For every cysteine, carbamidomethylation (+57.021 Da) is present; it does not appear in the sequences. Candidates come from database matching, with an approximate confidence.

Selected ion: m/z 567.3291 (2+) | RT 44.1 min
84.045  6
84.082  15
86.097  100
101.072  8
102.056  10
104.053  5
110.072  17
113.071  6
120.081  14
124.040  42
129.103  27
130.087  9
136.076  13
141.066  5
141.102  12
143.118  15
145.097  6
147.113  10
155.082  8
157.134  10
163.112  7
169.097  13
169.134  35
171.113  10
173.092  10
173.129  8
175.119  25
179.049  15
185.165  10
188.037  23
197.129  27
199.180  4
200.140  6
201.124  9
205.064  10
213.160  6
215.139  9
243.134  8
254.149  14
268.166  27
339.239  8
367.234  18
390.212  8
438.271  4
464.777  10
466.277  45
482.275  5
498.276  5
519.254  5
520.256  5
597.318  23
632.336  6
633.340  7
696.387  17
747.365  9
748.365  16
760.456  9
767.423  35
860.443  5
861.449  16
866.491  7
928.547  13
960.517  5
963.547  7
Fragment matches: 104.053 [immonium M]; 143.118 [a2+]; 171.113 [b2+]; 175.119 [y1+]; 268.166 [b3+]; 339.239 [a4+]; 367.234 [b4+]; 438.271 [b5+]; 466.277 [y4+]; 482.275 [y9++]; 498.276 [PVAVM internal]; 597.318 [y5+]; 696.387 [y6+]; 767.423 [y7+]; 866.491 [y8+]; 963.547 [y9+]
Best match: VAPVAVMPPPR
Confidence: very high, 99%
Lower-ranked matches: none close
Mods: none
Elemental formula: C52H88N14O12S
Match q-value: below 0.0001
Protein's organism: Myxococcus xanthus
Further peaks fit a co-eluting peptide: ATVLDLEGSAR, charge 2, m/z 566.30; its peaks: 173.092 [b2+]; 390.212 [y4+]; 519.254 [y5+]; 632.336 [y6+]; 747.365 [y7+]; 860.443 [y8+]

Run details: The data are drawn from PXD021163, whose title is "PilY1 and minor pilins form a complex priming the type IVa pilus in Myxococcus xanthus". Origin (species): Myxococcus xanthus DK 1622. The sample: strain: DK1622 derivative. Enzyme used for proteolysis: trypsin. The data come from Q Exactive.